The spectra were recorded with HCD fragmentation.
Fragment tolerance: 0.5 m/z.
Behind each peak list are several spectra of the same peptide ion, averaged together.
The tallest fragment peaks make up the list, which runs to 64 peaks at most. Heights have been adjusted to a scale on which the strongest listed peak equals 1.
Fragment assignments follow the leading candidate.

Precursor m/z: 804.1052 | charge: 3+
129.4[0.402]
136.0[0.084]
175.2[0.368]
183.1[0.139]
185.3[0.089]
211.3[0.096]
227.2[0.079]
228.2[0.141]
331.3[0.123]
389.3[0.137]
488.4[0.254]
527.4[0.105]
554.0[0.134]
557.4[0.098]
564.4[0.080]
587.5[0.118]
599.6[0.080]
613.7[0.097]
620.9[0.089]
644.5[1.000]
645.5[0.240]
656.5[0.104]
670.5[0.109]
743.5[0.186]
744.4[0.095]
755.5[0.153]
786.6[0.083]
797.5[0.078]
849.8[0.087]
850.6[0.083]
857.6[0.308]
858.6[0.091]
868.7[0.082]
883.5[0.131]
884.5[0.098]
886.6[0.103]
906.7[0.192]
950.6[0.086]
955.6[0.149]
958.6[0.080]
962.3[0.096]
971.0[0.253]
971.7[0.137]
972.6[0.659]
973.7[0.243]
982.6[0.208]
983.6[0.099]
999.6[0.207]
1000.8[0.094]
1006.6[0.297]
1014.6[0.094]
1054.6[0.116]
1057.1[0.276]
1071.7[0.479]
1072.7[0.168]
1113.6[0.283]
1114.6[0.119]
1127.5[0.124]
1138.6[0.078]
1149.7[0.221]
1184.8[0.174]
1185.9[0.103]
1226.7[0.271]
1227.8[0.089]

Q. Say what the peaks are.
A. y1 (175.2) | b2-NH3 (211.3) | b2 (228.2) | y3 (389.3) | y4 (488.4) | b11(2+) (557.4) | b6-H2O (564.4) | y5 (587.5) | y6 (644.5) | y6 isotope (645.5) | b13(2+) (670.5) | y7 (743.5) | y7 isotope (744.4) | y8 (857.6) | y8 isotope (858.6) | b9 (883.5) | y16(2+) (886.6) | y9-NH3 (955.6) | b19(2+) (962.3) | y9 (972.6) | y9 isotope (973.7) | b10 (982.6) | b10 isotope (983.6) | y10-NH3 (1054.6) | y10 (1071.7) | y10 isotope (1072.7) | b11 (1113.6) | b11 isotope (1114.6) | y11 (1184.8) | y11 isotope (1185.9) | b12 (1226.7) | b12 isotope (1227.8)

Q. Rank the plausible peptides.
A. VKPLSGGDEVMLLVDNVGVVVDR
Match confidence: firm, 99%

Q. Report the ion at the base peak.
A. That's y6 at m/z 644.5, in other words the last 6 residues (GVVVDR), charge 1+.

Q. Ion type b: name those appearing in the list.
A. b2, b9, b10, b11, b12, b13 and b19.

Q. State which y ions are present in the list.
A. y1, y3, y4, y5, y6, y7, y8, y9, y10, y11 and y16.

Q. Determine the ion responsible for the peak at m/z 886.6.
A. At m/z 886.6 the ion is y16(2+), which denotes the last 16 residues (DEVMLLVDNVGVVVDR), charge 2+.